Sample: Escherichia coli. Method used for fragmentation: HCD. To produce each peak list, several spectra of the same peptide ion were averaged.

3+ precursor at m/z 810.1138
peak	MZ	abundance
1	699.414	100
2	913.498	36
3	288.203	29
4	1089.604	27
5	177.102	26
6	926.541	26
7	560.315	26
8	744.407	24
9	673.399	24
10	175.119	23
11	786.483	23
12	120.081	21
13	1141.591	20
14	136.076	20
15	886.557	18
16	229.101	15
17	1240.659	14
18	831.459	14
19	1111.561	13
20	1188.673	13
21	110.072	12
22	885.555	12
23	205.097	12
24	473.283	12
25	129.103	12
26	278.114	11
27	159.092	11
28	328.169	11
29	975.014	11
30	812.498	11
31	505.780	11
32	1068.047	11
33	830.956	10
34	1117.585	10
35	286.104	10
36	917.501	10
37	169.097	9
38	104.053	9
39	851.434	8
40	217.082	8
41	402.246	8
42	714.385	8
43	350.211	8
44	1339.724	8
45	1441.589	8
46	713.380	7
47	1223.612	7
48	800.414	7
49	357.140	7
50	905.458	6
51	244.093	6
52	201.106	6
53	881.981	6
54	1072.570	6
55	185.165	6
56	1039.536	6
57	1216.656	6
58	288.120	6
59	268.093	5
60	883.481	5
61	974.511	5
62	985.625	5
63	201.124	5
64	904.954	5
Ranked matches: {"KIIDSADGLPMVVYNIPALSGVR": "90%"}
Modifications: none; Formula: C109H182N28O32S; Calculated mass: 2427.3196 Da; Share of listed intensity explained: 46%; Residues whose order the peaks leave open: K1-G8, P17-V22
Annotation: 699.414 -> y7, 913.498 -> b9, 1089.604 -> y10, 926.541 -> y9, 175.119 -> y1, 1141.591 -> b11, 136.076 -> immonium Y, 229.101 -> int PM, 1240.659 -> b12, 1188.673 -> y11, 278.114 -> int YN, 328.169 -> int PMV, 812.498 -> y8, 505.780 -> b10++, 169.097 -> int PA, 104.053 -> immonium M, 350.211 -> y7++, 1339.724 -> b13, 800.414 -> b8, 244.093 -> int ADG, 201.106 -> int PM-CO, 1072.570 -> y10-NH3, 201.124 -> int LS